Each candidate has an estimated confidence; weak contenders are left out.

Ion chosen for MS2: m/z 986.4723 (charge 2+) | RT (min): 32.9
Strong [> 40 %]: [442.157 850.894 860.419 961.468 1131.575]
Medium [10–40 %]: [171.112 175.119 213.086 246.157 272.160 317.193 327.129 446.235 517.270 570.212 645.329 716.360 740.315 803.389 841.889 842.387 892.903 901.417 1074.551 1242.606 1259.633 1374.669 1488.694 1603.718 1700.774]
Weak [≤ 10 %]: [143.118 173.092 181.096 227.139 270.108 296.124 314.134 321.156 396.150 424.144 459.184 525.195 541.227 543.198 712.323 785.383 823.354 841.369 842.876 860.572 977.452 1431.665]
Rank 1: VATPDGGDQGLTGSAQAEAAR (confidence 0.99)
Mods: none
Elemental formula: C79H130N26O33
Error: +0.3 ppm
Cleavages seen: 19 of 20
Protein match: Calmodulin (PANT1444_LOCUS21147, A0A7S0I5E3)
Species: Phaeocystis antarctica
Neutral mass: 1970.930 Da
Order taken from the database: V1-A2
Ion assignments: 143.118: a2; 171.112: b2; 173.092: internal AT; 175.119: y1; 213.086: internal PD; 246.157: y2; 270.108: internal PDG; 272.160: b3; 296.124: internal TPD-H2O; 314.134: internal TPD; 317.193: y3; 327.129: internal PDGG; 442.157: internal PDGGD; 446.235: y4; 517.270: y5; 570.212: internal PDGGDQ; 645.329: y6; 716.360: y7; 785.383: y8-H2O; 803.389: y8; 823.354: b9-H2O; 841.369: b9; 841.889: y18-H2O 2+; 842.387: y18-NH3 2+; 850.894: y18 2+; 860.419: y9; 892.903: y19-NH3 2+; 901.417: y19 2+; 961.468: y10; 1074.551: y11; 1131.575: y12; 1242.606: y13-NH3; 1259.633: y13; 1374.669: y14; 1431.665: y15; 1488.694: y16; 1603.718: y17; 1700.774: y18

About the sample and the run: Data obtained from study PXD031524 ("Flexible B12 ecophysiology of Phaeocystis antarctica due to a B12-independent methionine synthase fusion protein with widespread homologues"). The sample is from Phaeocystis antarctica. Cleavage enzyme: trypsin. Note that the instrument was Q Exactive.